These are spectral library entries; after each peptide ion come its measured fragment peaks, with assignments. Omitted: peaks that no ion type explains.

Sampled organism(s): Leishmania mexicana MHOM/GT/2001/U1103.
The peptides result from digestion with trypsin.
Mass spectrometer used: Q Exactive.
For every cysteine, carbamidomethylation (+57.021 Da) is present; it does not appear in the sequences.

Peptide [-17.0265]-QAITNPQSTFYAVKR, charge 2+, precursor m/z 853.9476
120.081 2 immonium F
136.076 7 immonium Y
175.119 20 y1
197.129 3 int. IT-H2O
198.124 1 int. PQ-CO
215.139 3 int. IT
216.098 15 int. TN
226.119 21 int. PQ
268.166 18 a3
296.161 16 b3
303.213 7 y2
313.150 5 int. TNP
379.198 32 b4-H2O
397.209 19 b4
402.283 3 y3
473.322 9 y4
541.787 1 y9-NH3^2
598.827 26 y10^2
636.382 11 y5
783.450 12 y6
884.499 16 y7
971.533 46 y8
1082.569 5 y9-NH3
1099.591 15 y9
1179.626 7 y10-NH3
1196.642 100 y10
1310.698 10 y11
Assignment confidence: high, 99%